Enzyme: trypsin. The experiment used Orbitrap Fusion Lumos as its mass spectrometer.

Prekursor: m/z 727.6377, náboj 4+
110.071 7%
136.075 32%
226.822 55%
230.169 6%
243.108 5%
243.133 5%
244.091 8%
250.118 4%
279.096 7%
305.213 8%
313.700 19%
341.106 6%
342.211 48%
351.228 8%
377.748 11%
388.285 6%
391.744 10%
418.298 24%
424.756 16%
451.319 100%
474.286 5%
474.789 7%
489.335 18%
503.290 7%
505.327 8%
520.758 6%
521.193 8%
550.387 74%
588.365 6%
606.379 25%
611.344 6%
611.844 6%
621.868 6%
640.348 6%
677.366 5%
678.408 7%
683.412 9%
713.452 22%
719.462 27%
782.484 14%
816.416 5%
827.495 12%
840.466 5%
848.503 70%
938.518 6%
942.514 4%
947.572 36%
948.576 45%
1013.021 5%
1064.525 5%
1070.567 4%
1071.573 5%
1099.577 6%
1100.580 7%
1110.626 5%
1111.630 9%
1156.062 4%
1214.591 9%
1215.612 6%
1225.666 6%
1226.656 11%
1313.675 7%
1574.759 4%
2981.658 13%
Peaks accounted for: 503.290 is y5, 640.348 is y6, 243.133 is y7 3+, 840.466 is y8, 1099.577 is y11, 1214.591 is y12, 1313.675 is y13, 418.298 is b1, 489.335 is b2, 313.700 is b3 2+, 683.412 is b4, 342.211 is b4 2+, 782.484 is b5, 391.744 is b5 2+, 611.344 is b10 2+, 244.091 is internal GGE, 110.071 is imm. H, 305.213 is tag ion, 611.844 is b10 2+ 13C, 1100.580 is y11 13C
Candidate sequences:
#1 (+304.21)-IAHGVPVGGELEMVDGTTLSHSLAGR (prob. 0.99)
Modifications: a TMTpro tag on the N-terminus | Theoretical neutral mass: 2906.5245 Da | Precursor error: -1.0 ppm | Intensity explained: 24%
Further peaks fit a co-eluting peptide: (+304.21)-ISTIEVYDQNYVK(+304.21) (3+), giving 451.319 is y1, 505.327 is b2, 550.387 is y2, 606.379 is b3, 713.452 is y3, 719.462 is b4, 827.495 is y4, 848.503 is b5, 947.572 is b6, 1110.626 is b7, 1225.666 is b8